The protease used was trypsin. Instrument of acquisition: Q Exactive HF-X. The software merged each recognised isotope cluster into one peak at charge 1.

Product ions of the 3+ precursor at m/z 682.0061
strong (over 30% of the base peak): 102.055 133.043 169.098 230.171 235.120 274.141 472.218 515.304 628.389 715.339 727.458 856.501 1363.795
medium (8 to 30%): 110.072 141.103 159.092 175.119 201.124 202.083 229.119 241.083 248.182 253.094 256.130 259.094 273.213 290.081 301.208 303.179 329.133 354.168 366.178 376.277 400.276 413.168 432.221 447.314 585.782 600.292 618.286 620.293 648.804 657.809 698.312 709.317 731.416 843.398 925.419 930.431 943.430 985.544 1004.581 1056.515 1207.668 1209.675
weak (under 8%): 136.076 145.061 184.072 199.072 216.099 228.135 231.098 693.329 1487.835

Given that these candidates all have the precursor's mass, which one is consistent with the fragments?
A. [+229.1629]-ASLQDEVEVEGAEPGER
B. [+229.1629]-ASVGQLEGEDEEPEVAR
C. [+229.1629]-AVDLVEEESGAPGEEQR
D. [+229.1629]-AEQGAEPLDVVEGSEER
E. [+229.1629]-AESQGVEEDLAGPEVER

[+229.1629]-AVDLVEEESGAPGEEQR, option C. b and y ions matched in the spectrum: 5 for A, 2 for B, 14 for C, 3 for D and 2 for E.

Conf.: 0.99
Fragment ions:
imm(E): 102.055
y_1: 175.119
internal SGA: 216.099
intact tag: 230.171
a_1: 273.213
b_1: 301.208
y_2: 303.179
b_2: 400.276
internal PGEE: 413.168
y_3: 432.221
b_3: 515.304
y_5: 618.286
b_4: 628.389
y_6-NH3: 698.312
y_6: 715.339
b_5: 727.458
y_8: 843.398
b_6: 856.501
y_9: 930.431
b_7: 985.544